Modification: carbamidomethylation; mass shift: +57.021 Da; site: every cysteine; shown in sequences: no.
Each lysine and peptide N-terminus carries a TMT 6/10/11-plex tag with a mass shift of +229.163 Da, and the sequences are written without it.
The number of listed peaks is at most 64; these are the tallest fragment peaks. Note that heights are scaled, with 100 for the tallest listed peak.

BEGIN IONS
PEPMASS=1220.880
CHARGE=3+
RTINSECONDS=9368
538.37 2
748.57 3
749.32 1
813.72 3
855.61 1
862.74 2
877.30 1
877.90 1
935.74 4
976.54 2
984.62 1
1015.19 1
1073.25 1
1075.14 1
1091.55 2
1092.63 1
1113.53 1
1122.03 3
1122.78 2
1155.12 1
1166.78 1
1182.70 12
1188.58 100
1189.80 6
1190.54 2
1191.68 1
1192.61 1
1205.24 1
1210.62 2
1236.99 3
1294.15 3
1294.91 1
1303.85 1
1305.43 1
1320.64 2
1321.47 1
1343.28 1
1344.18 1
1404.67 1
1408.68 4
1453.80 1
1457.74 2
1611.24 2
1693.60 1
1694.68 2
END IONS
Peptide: LGEES(ph)KEPLSDEDEEDNDDVEPISEFR (0.65); LGEESKEPLS(ph)DEDEEDNDDVEPISEFR (0.35)
Protein match: Methylosome subunit pICln (Clns1a, Q923F1)
Organism: Mus musculus
Assigned peaks (top candidate): {"748.57": "y_6", "813.72": "b_11-H3PO4++", "935.74": "b_13-H3PO4++", "1091.55": "y_9", "1092.63": "y_9 M+1", "1122.03": "b_16-H3PO4++", "1182.70": "b_6", "1188.58": "precursor-H3PO4+++", "1236.99": "b_18-H3PO4++", "1294.15": "b_19-H3PO4++", "1408.68": "b_8"}

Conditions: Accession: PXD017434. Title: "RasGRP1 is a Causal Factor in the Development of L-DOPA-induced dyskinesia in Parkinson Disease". Sample species: Mus musculus. Experimental condition: material: striatum; treatment: L-DOPA; extract: phosphopeptide enrichment (Fe-NTA). Protease: trypsin. Fragmentation: CID; instrument: Orbitrap Fusion. The fragment scans are low resolution (about ±0.5 m/z).